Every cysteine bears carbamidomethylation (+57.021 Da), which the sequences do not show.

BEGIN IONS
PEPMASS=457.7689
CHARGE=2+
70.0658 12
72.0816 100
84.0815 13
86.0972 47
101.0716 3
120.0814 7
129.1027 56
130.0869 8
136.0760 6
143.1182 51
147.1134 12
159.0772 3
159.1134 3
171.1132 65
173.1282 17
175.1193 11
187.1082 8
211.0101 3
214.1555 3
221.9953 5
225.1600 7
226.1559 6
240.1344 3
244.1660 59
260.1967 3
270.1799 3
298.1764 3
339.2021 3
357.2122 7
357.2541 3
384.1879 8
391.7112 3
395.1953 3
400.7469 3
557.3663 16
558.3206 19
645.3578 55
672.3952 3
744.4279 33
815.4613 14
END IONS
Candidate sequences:
- VAVSGGSLPK	0.99
Chemical formula: C40H71N11O13
Theoretical neutral mass: 913.5233 Da
Error: -0.0 ppm
Explained intensity: 84%
Bonds covered: 7 of 9
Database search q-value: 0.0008
Taxon: Verticillium dahliae
Precursor neutral mass: 913.523 Da
Residues the ladder does not order: G5-S7
What each peak is: 70.0658: immonium P, 72.0816: immonium V, 84.0815: immonium K-NH3, 86.0972: immonium L/I, 129.1027: y1-H2O, 130.0869: y1-NH3, 143.1182: a2, 147.1134: y1, 159.1134: internal VS-CO, 171.1132: b2, 187.1082: internal VS, 226.1559: y2-H2O, 244.1660: y2, 270.1799: b3, 298.1764: internal SLP, 339.2021: b4-H2O, 357.2122: b4, 357.2541: y3, 558.3206: y6, 645.3578: y7, 744.4279: y8, 815.4613: y9

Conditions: Species sampled: Verticillium dahliae JR2. Conditions of this sample: strain: JR2; material: mycelium; medium: potato dextrose medium; time: 72 h growth; extract: GFP-Trap affinity pull-down. Enzyme: trypsin. Instrument = Q Exactive HF. Fragment m/z values are singly charged equivalents where a charge could be assigned, and as recorded otherwise.